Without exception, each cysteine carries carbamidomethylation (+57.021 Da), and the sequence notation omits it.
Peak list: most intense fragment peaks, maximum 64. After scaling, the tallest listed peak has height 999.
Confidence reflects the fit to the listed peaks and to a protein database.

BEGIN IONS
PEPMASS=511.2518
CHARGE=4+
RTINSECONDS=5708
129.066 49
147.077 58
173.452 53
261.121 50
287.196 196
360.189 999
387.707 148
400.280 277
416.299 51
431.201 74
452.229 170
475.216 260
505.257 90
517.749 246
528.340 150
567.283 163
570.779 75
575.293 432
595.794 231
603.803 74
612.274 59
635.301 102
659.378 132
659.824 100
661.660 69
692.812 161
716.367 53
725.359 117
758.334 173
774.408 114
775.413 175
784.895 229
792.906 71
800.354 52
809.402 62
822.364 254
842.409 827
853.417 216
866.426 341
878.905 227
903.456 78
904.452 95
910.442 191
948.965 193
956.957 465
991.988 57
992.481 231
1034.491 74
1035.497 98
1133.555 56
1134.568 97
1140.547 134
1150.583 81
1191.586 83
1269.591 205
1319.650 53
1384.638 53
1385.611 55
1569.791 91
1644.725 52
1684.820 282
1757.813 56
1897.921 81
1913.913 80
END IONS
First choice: ENVDHIQGVMEDMQLRK
Confidence: very strong, 99%
Other possibilities: nothing close
Monoisotopic mass: 2040.9721 Da; Bonds covered: 16 of 16; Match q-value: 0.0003; Order not fixed by the main ion series: none
Interpreted peaks: 416.299 (y3) | 287.196 (z2) | 400.280 (z3) | 528.340 (z4) | 659.378 (z5) | 774.408 (z6) | 387.707 (z6 2+) | 903.456 (z7) | 452.229 (z7 2+) | 1034.491 (z8) | 517.749 (z8 2+) | 1133.555 (z9) | 567.283 (z9 2+) | 595.794 (z10 2+) | 659.824 (z11 2+) | 716.367 (z12 2+) | 784.895 (z13 2+) | 842.409 (z14 2+) | 948.965 (z16 2+) | 147.077 (c1) | 261.121 (c2) | 360.189 (c3) | 475.216 (c4) | 612.274 (c5) | 725.359 (c6) | 853.417 (c7) | 910.442 (c8) | 505.257 (c9 2+) | 1140.547 (c10) | 570.779 (c10 2+) | 1269.591 (c11) | 635.301 (c11 2+) | 692.812 (c12 2+) | 758.334 (c13 2+) | 822.364 (c14 2+) | 878.905 (c15 2+) | 956.957 (c16 2+) | 775.413 (z6+H) | 904.452 (z7+H) | 1035.497 (z8+H) | 1134.568 (z9+H) | 1191.586 (z10+H) | 1319.650 (z11+H) | 1569.791 (z13+H) | 1684.820 (z14+H) | 1897.921 (z16+H)

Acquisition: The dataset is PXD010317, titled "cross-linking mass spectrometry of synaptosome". The sample was prepared from Mus musculus. Conditions of this sample: run type: fraction series; strain: C57BL/6; material: cerebellum; extract: synaptosome fraction; treatment: DSSO cross-linking; fraction: SCX fraction 18. Proteolytic enzyme: trypsin. Acquisition: ETD on LTQ Orbitrap Elite.